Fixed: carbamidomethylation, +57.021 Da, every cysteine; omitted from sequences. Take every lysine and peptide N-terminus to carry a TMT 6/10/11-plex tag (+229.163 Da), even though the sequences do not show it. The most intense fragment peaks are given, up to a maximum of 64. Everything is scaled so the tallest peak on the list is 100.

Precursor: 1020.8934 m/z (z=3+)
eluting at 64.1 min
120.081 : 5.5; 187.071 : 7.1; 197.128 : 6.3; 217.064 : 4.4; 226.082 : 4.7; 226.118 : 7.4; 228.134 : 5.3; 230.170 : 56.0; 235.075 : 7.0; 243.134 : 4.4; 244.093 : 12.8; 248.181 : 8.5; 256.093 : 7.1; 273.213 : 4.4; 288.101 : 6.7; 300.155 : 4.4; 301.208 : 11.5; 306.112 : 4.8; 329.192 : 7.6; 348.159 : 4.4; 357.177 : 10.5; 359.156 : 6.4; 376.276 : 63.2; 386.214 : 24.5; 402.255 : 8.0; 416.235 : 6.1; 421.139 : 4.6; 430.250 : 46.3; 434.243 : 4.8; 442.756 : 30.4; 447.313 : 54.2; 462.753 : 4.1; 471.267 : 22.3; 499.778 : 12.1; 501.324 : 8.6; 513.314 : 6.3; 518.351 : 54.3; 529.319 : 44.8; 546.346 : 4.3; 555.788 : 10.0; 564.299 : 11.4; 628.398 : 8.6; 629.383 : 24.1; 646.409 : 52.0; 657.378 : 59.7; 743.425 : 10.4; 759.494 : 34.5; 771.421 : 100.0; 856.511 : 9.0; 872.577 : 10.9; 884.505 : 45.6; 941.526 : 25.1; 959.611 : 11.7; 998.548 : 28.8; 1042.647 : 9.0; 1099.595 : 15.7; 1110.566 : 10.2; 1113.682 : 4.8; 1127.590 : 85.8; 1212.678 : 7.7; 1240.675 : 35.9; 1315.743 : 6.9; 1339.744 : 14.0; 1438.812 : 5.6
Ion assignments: {"376.276": "y1 +K", "447.313": "y2 +A", "518.351": "y3 +A", "646.409": "y4 +Q", "759.494": "y5 +I", "872.577": "y6 +L", "959.611": "y7 +S", "301.208": "b1 +A", "430.250": "b2 +E", "529.319": "b3 +V", "657.378": "b4 +Q", "771.421": "b5 +N", "884.505": "b6 +L", "941.526": "b7 +G", "998.548": "b8 +G", "1127.590": "b9 +E", "1240.675": "b10 +L", "1339.744": "b11 +V", "1438.812": "b12 +V", "628.398": "y4-H2O", "629.383": "y4-NH3", "1042.647": "y8-CH4SO", "1113.682": "y9-CH4SO", "1315.743": "y11-CH4SO", "1110.566": "b9-NH3", "273.213": "a1", "402.255": "a2", "501.324": "a3", "743.425": "a5", "856.511": "a6", "1099.595": "a9", "1212.678": "a10", "187.071": "internal-GE", "217.064": "internal-M(+15.99)S-H2O", "226.082": "internal-GGE-H2O", "228.134": "internal-VQ", "235.075": "internal-M(+15.99)S", "243.134": "internal-EL", "244.093": "internal-GGE", "288.101": "internal-SAM(+15.99)-H2O", "300.155": "internal-GEL", "306.112": "internal-SAM(+15.99)", "348.159": "internal-M(+15.99)SL", "357.177": "internal-EVQ", "359.156": "internal-SGVD", "421.139": "internal-DSAM(+15.99)", "230.170": "whole tag"}
Interpretation: AEVQNLGGELVVSGVDSAM(+15.99)SLIQAAK (0.99)
Formula: C126[13C]8H228N32[15N]2O44S
Explained intensity: 86%
Organism: Rattus norvegicus
Precursor neutral mass: 3059.658 Da
Residues whose order the peaks leave open: S13-M19

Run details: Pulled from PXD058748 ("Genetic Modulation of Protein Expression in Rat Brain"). The sample was sourced from Rattus norvegicus. Sample details: material: whole brain. enzyme=trypsin. The instrument in this experiment was Orbitrap Fusion; ions were fragmented by HCD.